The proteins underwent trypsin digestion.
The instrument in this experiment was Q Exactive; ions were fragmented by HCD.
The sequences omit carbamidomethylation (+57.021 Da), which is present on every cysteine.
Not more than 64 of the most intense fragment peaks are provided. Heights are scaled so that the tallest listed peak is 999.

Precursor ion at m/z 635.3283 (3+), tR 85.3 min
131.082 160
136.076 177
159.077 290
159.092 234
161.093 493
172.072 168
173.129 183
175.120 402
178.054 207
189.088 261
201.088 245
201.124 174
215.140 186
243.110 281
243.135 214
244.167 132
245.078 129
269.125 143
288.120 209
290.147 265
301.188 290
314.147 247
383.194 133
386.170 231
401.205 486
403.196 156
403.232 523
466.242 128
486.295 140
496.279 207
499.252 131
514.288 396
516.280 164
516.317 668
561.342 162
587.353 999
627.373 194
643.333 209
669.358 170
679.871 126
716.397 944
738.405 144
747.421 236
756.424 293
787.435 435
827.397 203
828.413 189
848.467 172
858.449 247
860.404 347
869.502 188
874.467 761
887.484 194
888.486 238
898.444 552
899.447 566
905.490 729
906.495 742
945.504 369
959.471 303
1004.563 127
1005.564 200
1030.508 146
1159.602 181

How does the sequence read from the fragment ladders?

The precursor ion at m/z 635.3283 carries charge 3+, so its neutral mass is 1902.963 Da.

y ladder as read from the C-terminus, with water plus a proton (19.018) as the base:
y1 175.120: +156.102 = R
y2 290.147: +115.027 = D
y3 403.232: +113.085 = L/I
y4 516.317: +113.085 = L/I
y5 587.353: +71.036 = A
y6 716.397: +129.044 = E
y7 787.435: +71.038 = A
y8 874.467: +87.032 = S
y9 945.504: +71.037 = A
y11 1159.602: +214.098 = a gap that fits D + V (order open)
What is left from the last y ion to MH+: 744.37 = a gap, left open

b ions read from the N-terminal end; the starting point is a proton (1.007):
b2 189.088: +188.081 = a gap that fits G + M, or S + T (order open)
b? 860.404: +671.316 = a gap, left open
b? 959.471: +99.067 = V
b? 1030.508: +71.037 = A

Between the cleavages of b 189.088 and y 1159.602, by the precursor mass: 556.29 = a gap, left open
Between the cleavages of b 860.404 and y 1159.602, by the precursor mass: 115.03 = D

Result: <188.081><556.29>DVASAEALLDR, incomplete where a mass is shown. Any L could be I.

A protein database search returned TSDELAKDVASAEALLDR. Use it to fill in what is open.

188.081: TS, 188.080 by calculation
556.29: DELAK, 556.286 by calculation
Peptide mass: 1902.953 Da (calculated).

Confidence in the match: 99%
Peak labels: [(161.093, "a2"), (175.120, "y1"), (189.088, "b2"), (288.120, "internal-SAE"), (290.147, "y2"), (403.232, "y3"), (516.317, "y4"), (587.353, "y5"), (679.871, "y13^2"), (716.397, "y6"), (787.435, "y7"), (858.449, "y16^2"), (860.404, "b8"), (874.467, "y8"), (945.504, "y9"), (959.471, "b9"), (1030.508, "b10"), (1159.602, "y11")]